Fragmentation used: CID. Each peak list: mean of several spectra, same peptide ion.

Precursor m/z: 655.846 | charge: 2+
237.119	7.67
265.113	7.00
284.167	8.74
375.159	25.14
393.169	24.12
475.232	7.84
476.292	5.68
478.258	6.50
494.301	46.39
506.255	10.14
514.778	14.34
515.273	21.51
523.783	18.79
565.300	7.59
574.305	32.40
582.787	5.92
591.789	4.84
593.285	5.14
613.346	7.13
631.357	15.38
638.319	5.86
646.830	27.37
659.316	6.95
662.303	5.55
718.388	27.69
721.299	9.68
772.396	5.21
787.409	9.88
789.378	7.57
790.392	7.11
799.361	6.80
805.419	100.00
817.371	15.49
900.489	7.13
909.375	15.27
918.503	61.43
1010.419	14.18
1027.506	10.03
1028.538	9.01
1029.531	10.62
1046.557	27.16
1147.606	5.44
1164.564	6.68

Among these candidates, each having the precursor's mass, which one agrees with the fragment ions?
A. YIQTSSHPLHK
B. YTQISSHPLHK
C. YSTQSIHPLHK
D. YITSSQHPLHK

YTQISSHPLHK (B).

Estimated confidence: very high
Peak annotations: 237.119 [a2] | 265.113 [b2] | 284.167 [y2] | 375.159 [b3-H2O] | 393.169 [b3] | 476.292 [y4-H2O] | 478.258 [a4] | 494.301 [y4] | 506.255 [b4] | 514.778 [y9-H2O^2] | 515.273 [y9-NH3^2] | 523.783 [y9^2] | 565.300 [y10-H2O^2] | 574.305 [y10^2] | 582.787 [b10^2] | 593.285 [b5] | 631.357 [y5] | 646.830 [p-H2O^2] | 662.303 [b6-H2O] | 718.388 [y6] | 787.409 [y7-H2O] | 789.378 [a7] | 790.392 [a7 M+1] | 799.361 [b7-H2O] | 805.419 [y7] | 817.371 [b7] | 900.489 [y8-H2O] | 918.503 [y8] | 1027.506 [b9] | 1028.538 [y9-H2O] | 1029.531 [y9-NH3] | 1046.557 [y9] | 1147.606 [y10] | 1164.564 [b10]